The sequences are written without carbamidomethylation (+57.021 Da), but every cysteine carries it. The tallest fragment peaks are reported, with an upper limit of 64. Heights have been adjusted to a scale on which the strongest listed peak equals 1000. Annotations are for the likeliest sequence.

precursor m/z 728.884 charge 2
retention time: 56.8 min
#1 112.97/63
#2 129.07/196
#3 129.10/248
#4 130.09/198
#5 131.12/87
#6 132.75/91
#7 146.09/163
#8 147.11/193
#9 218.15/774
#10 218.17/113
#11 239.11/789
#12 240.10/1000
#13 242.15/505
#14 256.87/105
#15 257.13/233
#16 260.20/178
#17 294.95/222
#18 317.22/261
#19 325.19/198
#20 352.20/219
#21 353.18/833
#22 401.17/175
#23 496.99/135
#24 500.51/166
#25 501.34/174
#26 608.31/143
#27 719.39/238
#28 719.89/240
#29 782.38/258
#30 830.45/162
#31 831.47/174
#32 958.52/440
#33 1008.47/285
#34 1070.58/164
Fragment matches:
147.11: y1
218.15: y2
317.22: y3
501.34: y5
830.45: y8
958.52: y9
257.13: b2
129.10: y1-H2O
130.09: y1-NH3
239.11: b2-H2O
240.10: b2-NH3
352.20: b3-H2O
353.18: b3-NH3
719.89: parent-H2O²⁺
242.15: int(QL)
401.17: int(AEEA)
Candidate peptides:
1. QQLQ[+0.9840]QAEEALVAK (confidence 0.50)
2. QQLQQAEEALVAK picked at isotope +1 (confidence 0.35)
Source protein: NF-kappa-B essential modulator (IKBKG, Q9Y6K9) | Position in protein: 265-277 | Organism: Homo sapiens

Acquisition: Sample species: Homo sapiens. Cleavage enzyme: trypsin. These are HCD spectra.